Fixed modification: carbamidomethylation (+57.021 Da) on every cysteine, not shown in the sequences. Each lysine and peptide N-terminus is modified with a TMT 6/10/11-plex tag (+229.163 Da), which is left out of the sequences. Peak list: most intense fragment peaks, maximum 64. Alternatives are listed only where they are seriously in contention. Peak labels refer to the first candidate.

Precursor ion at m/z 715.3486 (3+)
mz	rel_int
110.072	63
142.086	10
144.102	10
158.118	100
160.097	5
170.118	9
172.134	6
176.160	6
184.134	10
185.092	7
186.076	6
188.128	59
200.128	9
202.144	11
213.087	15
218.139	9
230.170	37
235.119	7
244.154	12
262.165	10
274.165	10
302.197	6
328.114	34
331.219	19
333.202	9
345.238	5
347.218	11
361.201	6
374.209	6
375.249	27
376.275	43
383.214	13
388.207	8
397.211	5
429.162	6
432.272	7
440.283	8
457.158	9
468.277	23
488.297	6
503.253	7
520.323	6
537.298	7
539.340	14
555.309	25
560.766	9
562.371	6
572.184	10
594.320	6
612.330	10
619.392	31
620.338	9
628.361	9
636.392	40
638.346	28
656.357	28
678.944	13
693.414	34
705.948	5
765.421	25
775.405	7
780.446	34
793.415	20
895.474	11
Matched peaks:
| m/z | ion |
|---|---|
| 376.275 | y1+ |
| 539.340 | y2+ |
| 636.392 | y3+ |
| 693.414 | y4+ |
| 780.446 | y5+ |
| 895.474 | y6+ |
| 331.219 | b1+ |
| 468.277 | b2+ |
| 555.309 | b3+ |
| 656.357 | b4+ |
| 793.415 | b5+ |
| 397.211 | b5++ |
| 503.253 | b7++ |
| 560.766 | b8++ |
| 537.298 | b3-H2O+ |
| 638.346 | b4-H2O+ |
| 775.405 | b5-H2O+ |
| 388.207 | b5-H2O++ |
| 440.283 | a2+ |
| 628.361 | a4+ |
| 765.421 | a5+ |
| 185.092 | int. PD-CO |
| 213.087 | int. PD |
| 235.119 | int. HP |
| 328.114 | int. PDD |
| 457.158 | int. PDDE |
| 572.184 | int. PDDED |
| 110.072 | imm(H) |
| 230.170 | tag ion |
Rank 1: THSTHPDDEDSGPYK 0.99
Modified residues: only the fixed ones; Formula: C86[13C]8H140N22[15N]2O33; Theoretical neutral mass: 2143.0224 Da; Error: +0.7 ppm; Bonds covered: 13 of 14; From protein: DNA-directed RNA polymerase II subunit RPB1 (Polr2a, P08775); Location: 605-619; Observed mass: 2143.024 Da; Order not shown by the fragments: P6-D7

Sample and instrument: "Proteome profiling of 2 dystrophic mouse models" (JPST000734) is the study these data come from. Biological source: Mus musculus. Sample conditions: strain: C57BL/6 background; material: tibialis anterior muscle; health: mixed: healthy and Duchenne muscular dystrophy models; time: 16 weeks of age; multiplexed genotypes: wild type, mdx, mdx52 (3 mice each); fraction: IEF fraction 67. The enzyme used for digestion was trypsin. Data were collected with HCD fragmentation on Q Exactive.